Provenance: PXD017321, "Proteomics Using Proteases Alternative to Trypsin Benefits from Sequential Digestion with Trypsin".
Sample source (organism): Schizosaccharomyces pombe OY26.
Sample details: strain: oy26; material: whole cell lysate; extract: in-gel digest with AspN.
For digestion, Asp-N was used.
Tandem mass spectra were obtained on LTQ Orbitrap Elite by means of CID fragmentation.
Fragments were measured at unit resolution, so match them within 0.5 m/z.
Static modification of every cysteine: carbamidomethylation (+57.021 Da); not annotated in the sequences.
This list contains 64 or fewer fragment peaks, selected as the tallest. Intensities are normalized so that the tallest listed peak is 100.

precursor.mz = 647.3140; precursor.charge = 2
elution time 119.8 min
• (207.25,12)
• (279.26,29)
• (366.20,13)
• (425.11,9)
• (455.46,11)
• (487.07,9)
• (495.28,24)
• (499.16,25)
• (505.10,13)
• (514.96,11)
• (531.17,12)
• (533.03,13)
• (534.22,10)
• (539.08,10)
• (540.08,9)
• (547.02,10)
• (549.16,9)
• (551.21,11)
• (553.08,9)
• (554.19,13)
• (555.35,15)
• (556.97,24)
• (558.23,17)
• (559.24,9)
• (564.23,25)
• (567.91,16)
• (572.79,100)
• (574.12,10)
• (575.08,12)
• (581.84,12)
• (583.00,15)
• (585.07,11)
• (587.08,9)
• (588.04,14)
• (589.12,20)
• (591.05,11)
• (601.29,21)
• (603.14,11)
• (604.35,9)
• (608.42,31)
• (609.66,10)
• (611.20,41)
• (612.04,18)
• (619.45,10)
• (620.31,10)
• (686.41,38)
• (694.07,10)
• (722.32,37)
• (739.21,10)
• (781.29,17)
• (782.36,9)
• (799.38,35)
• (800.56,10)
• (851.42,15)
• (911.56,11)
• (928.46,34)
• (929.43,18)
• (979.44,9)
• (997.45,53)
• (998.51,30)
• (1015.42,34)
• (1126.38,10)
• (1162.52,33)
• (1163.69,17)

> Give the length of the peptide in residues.
Number of residues: 11.

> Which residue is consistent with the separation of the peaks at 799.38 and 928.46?
The observed gap, 129.08, agrees with the residue mass of glutamate (E), 129.04.

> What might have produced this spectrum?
{"EEALENLESFI": 0.99}

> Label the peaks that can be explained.
- 279.26: y2
- 366.20: y3
- 495.28: y4
- 554.19: b5-H2O
- 608.42: y5
- 686.41: b6
- 722.32: y6
- 799.38: b7
- 800.56: b7 isotope
- 851.42: y7
- 928.46: b8
- 929.43: b8 isotope
- 997.45: b9-H2O
- 998.51: b9-H2O isotope
- 1015.42: b9
- 1162.52: b10
- 1163.69: b10 isotope

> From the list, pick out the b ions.
b6, b7, b8, b9 and b10.

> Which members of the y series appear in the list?
y2, y3, y4, y5, y6 and y7.